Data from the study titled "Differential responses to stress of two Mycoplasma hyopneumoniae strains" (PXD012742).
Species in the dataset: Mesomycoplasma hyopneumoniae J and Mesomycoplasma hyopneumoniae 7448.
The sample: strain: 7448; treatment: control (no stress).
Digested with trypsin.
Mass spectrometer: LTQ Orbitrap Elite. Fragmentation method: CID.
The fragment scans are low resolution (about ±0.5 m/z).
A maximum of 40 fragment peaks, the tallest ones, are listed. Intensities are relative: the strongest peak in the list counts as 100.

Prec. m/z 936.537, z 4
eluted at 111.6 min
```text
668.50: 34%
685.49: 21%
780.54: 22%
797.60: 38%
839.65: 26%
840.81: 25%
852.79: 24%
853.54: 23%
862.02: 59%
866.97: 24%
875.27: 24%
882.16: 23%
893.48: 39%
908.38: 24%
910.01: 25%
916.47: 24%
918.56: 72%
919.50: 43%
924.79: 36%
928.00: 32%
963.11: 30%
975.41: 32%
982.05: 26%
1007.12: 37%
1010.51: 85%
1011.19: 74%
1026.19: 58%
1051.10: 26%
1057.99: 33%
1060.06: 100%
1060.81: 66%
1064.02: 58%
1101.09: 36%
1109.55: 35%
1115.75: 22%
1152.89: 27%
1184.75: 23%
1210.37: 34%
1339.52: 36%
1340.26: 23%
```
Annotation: y19²⁺ (1060.06), y18²⁺ (1010.51), y29³⁺ (1026.19), y25³⁺ (893.48), y28³⁺ (1007.12), y25²⁺ (1339.52), y20²⁺ (1109.55), b6 (668.50), y21²⁺ (1152.89), y6 (685.49)
Shortlist:
#1 AKEIILGIDLGTTNSVVAIIENQKPVVLENPNGKR, probable, 90%
PTMs: none; Molecular formula: C165H284N46O52; Theoretical neutral mass: 3742.0993 Da; Matched intensity: 32%; Bonds covered: 8 of 34; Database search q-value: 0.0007; Protein match: Chaperone protein DnaK (dnaK, Q4A8U5); Species: Mesomycoplasma hyopneumoniae; Residues the ladder does not order: A1-L6, I8-L10, G11-N14, A18-E29, N30-R35